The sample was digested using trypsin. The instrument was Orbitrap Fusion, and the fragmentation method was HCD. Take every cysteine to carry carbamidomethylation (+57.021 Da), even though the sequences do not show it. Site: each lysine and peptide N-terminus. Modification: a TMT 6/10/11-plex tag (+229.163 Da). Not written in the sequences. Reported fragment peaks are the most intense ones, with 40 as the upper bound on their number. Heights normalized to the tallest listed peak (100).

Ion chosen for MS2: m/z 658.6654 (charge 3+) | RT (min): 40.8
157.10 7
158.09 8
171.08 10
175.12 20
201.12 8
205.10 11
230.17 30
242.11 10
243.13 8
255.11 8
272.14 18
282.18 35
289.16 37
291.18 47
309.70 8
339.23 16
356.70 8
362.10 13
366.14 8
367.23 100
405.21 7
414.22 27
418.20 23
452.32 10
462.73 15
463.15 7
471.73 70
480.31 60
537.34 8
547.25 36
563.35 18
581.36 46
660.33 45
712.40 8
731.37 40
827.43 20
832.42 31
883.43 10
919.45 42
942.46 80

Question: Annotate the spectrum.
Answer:
ion	m/z
y1	175.12
y2	289.16
y3	418.20
y4	547.25
y5	660.33
y6	731.37
y7	832.42
y8	919.45
b1	367.23
b2	480.31
b3	581.36
b3 2+	291.18
b4	712.40
b4 2+	356.70
b5	827.43
b5 2+	414.22
b6	942.46
b6 2+	471.73
y1-NH3	158.09
y2-NH3	272.14
b3-H2O	563.35
b3-H2O 2+	282.18
b5-H2O 2+	405.21
b6-H2O 2+	462.73
a1	339.23
a2	452.32
int LS	201.12
int LE	243.13
int MDD	362.10
int TMDD	463.15
whole tag	230.17

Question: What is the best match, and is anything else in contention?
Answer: HITMDDLSTALEENR - confident

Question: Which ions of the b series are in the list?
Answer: b1, b2, b3, b4, b5 and b6.

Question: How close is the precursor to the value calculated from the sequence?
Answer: +0.8 ppm, based on a calculated m/z of 658.6648.

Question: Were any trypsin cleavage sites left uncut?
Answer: No, none.